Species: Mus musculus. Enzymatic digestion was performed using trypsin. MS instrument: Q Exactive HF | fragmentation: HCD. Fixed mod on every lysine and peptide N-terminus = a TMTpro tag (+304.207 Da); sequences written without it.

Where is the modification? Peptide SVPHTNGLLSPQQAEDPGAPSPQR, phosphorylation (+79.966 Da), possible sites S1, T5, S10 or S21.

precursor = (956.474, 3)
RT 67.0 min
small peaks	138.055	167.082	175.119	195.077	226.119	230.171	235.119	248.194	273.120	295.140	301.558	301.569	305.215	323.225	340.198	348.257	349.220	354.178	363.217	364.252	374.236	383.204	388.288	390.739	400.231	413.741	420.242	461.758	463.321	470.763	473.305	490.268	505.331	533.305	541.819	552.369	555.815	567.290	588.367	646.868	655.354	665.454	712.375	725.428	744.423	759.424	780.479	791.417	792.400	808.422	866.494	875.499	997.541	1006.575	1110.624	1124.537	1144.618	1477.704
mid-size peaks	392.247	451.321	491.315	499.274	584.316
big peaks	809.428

site: S10 | peptide: SVPHTNGLLS(ph)PQQAEDPGAPSPQR. Take b6++ at 470.763, b7++ at 499.274 and b8++ at 555.815: this evidence fits S10 and not T5. Evidence: b1 at 392.247, b2 at 491.315 and b7++ at 499.274. Fits S10. Does not fit S1. y5 at 584.316, y6 at 655.354 and y8 at 809.428 can be matched with the modification on S10, but not with it on S21.

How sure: confident
Identified fragments: 809.428: y8, 491.315: b2, 392.247: b1, 499.274: b7++, 584.316: y5, 305.215: tag ion, 725.428: b4, 473.305: b2-H2O, 235.119: int PH, 490.268: b7-H2O++, 226.119: int PQ, 175.119: y1, 400.231: y3, 463.321: a2, 383.204: y3-NH3, 363.217: b4++, 588.367: b3, 555.815: b8++, 792.400: y8-NH3, 646.868: b10-H3PO4++, 461.758: b6-H2O++, 470.763: b6++, 364.252: a1, 1110.624: b8, 997.541: b7, 413.741: b5++, 567.290: y5-NH3, 759.424: b12-H3PO4++, 791.417: y8-H2O, 655.354: y6, 1477.704: y14, 712.375: y7, 273.120: int TNG, 354.178: int PQQ, 1124.537: y11